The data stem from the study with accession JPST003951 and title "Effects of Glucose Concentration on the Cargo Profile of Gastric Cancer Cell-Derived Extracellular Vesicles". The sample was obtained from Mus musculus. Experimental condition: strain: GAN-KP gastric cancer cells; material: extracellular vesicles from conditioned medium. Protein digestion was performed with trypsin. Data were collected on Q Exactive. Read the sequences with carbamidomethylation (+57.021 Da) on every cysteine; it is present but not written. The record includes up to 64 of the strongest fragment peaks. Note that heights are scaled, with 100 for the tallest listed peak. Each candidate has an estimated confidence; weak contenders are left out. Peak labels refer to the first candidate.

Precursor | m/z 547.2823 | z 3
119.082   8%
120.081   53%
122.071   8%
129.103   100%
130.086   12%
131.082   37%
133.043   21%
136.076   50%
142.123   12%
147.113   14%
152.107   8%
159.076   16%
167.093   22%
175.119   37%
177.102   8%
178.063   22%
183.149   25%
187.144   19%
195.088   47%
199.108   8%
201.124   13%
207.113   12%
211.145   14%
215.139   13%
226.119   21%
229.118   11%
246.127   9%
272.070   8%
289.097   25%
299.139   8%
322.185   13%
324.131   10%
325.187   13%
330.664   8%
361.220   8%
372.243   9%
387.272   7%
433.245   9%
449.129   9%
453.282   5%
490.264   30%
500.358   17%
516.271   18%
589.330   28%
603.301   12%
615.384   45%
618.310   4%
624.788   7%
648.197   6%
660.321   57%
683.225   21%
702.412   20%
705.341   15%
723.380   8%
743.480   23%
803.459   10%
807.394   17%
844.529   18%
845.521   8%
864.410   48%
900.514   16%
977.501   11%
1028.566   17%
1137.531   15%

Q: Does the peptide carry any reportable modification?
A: No, nothing to report.

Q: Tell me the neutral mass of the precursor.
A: 1638.825 Da, which is the difference m/z − 1.00728 multiplied by 3.

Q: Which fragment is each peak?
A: 175.119 [y1 +R], 387.272 [y3 +VL], 500.358 [y4 +I], 615.384 [y5 +D], 743.480 [y6 +K], 372.243 [y6 2+], 844.529 [y7 +T], 723.380 [y12 2+], 195.088 [b2 +GH], 324.131 [b3 +E], 683.225 [b6 +EDD], 167.093 [a2]

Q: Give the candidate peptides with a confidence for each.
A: GHEEDDITKDIVLR, 99%